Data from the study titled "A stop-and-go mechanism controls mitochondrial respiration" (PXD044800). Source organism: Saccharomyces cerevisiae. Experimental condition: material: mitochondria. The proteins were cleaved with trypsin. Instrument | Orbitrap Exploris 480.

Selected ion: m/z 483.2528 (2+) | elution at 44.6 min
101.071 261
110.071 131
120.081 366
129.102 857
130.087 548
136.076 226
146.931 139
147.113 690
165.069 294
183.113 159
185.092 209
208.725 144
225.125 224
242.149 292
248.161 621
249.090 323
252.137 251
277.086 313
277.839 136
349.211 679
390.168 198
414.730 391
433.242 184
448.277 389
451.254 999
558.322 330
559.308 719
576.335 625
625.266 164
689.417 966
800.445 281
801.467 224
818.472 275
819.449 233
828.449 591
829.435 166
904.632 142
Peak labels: {"147.113": "y_1", "248.161": "y_2", "349.211": "y_3", "448.277": "y_4", "576.335": "y_5", "689.417": "y_6", "818.472": "y_7", "277.086": "b_2", "390.168": "b_3", "129.102": "y_1-H2O", "130.087": "y_1-NH3", "558.322": "y_5-H2O", "559.308": "y_5-NH3", "800.445": "y_7-H2O", "249.090": "a_2", "451.254": "precursor-CH4SO++", "242.149": "int LQ", "101.071": "Q immonium"}
Leading candidate: M[+15.9949]Q[+0.9840]LQVTTK
Confidence: very strong
Next best: none in contention
Precursor error: +1.2 ppm | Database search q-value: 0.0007 | Taxon: Saccharomyces cerevisiae | Residues the ladder does not order: none